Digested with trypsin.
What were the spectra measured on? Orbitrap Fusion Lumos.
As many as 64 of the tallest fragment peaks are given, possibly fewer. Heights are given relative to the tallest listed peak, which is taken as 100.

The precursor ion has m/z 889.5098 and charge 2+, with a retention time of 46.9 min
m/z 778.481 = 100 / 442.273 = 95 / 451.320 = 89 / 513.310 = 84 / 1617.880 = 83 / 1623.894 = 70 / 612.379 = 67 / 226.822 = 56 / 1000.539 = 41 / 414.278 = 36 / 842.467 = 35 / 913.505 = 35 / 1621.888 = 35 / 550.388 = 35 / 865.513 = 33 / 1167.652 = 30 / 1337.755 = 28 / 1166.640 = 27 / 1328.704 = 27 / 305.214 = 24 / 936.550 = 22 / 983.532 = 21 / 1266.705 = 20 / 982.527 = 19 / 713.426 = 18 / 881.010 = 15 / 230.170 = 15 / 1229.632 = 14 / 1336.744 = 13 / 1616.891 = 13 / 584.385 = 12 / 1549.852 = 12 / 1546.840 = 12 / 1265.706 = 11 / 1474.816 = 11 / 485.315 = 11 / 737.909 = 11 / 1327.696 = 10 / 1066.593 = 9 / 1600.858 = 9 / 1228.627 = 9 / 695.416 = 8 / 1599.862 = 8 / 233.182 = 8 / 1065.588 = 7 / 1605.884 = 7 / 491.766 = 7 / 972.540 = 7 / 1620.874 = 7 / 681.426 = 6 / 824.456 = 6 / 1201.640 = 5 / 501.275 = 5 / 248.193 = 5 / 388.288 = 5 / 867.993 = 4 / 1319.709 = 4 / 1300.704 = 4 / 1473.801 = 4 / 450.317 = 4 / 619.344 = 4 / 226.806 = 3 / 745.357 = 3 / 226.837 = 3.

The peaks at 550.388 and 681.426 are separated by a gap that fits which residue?
The distance between the peaks is 131.038, which fits the residue mass of methionine (M), 131.040.

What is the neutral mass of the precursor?
Computed: 1777.005 Da. Method: (m/z − 1.00728) × 2.

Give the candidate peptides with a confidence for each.
[TMTpro]-HAVTEASPMVK[TMTpro]
Confidence in the match: 0.99

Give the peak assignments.
y1 (451.320), y2 (550.388), y3 (681.426), y4 (778.481), y5 (865.513), y6 (936.550), y7 (1065.588), y8 (1166.640), y9 (1265.706), y10 (1336.744), b1 (442.273), b2 (513.310), b3 (612.379), b4 (713.426), b5 (842.467), b6 (913.505), b7 (1000.539), b9 (1228.627), b10 (1327.696), y10-NH3 (1319.709), b4-H2O (695.416), b5-H2O (824.456), b7-H2O (982.527), b7-H2O++ (491.766), a1 (414.278), a2 (485.315), a3 (584.385), a7 (972.540), tag ion (305.214), b7-H2O iso1 (983.532), y7 iso1 (1066.593), y8 iso1 (1167.652)

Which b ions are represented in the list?
b1, b2, b3, b4, b5, b6, b7, b9 and b10.